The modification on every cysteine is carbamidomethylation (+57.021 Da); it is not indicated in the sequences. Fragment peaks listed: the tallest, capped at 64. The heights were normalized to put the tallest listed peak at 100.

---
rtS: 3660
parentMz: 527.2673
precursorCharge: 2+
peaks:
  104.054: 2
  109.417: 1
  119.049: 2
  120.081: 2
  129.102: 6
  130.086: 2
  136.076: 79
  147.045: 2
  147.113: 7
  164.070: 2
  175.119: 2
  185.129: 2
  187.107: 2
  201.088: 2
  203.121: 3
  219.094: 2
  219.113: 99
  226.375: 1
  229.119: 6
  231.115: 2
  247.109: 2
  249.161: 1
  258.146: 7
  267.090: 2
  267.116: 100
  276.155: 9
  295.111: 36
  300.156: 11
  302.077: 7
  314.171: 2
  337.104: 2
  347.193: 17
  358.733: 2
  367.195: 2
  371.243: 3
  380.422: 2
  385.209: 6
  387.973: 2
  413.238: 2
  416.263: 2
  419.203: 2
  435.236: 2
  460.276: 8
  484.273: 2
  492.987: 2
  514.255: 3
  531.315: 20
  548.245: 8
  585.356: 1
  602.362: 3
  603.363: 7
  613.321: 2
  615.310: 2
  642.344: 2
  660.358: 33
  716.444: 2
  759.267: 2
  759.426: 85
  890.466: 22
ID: YMVEALAEK 99%
Modified residues: none; Formula: C47H76N10O15S; Theoretical neutral mass: 1052.5212 Da; Backbone bonds with an ion: 8 of 8; Observed mass: 1052.520 Da
Fragment assignments: imm. M = 104.054, y1-H2O = 129.102, y1-NH3 = 130.086, imm. Y = 136.076, y1 = 147.113, internal AL = 185.129, internal EA = 201.088, internal MV-CO = 203.121, internal VE = 229.119, internal MV = 231.115, y2-H2O = 258.146, a2 = 267.116, y2 = 276.155, b2 = 295.111, internal VEA = 300.156, internal EAL = 314.171, y3 = 347.193, internal EALA = 385.209, internal VEAL = 413.238, y4 = 460.276, y5 = 531.315, y6-H2O = 642.344, y6 = 660.358, y7 = 759.426, y8 = 890.466

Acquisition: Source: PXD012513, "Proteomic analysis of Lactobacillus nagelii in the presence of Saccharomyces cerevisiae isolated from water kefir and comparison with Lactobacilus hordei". Conditions of this sample: organism: Liquorilactobacillus hordei; strain: TMW 1.1822; material: whole culture cells; treatment: none (single culture); time: 10 hour; medium: water kefir medium. The sample was digested using trypsin. These are HCD spectra acquired on Q Exactive HF.